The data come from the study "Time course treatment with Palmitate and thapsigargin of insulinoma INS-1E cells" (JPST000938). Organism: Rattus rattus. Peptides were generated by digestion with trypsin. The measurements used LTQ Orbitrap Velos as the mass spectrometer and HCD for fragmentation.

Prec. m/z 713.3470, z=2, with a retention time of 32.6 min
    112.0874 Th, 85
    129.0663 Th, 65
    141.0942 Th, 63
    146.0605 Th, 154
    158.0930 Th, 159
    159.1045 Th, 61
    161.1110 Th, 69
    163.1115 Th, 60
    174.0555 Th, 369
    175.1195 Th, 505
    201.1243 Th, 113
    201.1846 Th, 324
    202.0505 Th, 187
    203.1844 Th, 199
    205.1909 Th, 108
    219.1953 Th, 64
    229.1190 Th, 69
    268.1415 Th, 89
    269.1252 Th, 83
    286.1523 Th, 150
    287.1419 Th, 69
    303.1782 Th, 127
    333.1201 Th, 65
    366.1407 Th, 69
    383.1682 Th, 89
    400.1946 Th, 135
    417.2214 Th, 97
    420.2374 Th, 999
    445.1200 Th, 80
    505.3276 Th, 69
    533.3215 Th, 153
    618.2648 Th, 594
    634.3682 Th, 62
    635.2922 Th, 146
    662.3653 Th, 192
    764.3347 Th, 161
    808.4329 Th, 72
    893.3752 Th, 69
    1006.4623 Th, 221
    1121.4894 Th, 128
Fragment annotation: 175.1195 -> y1 +R, 303.1782 -> y2 +Q, 417.2214 -> y3 +N, 635.2922 -> y4 +W(diox), 764.3347 -> y5 +E, 893.3752 -> y6 +E, 1006.4623 -> y7 +L, 420.2374 -> b1 +(itraq8)-D, 533.3215 -> b2 +L, 662.3653 -> b3 +E, 158.0930 -> y1-17, 286.1523 -> y2-17, 400.1946 -> y3-17, 618.2648 -> y4-17, 505.3276 -> a2, 634.3682 -> a3, 333.1201 -> internal W(diox)N, 112.0874 -> imm(R-17)
Best candidate: (itraq8)-DLEEW(diox)NQR
Estimated probability: 90%
Residues the ladder does not order: none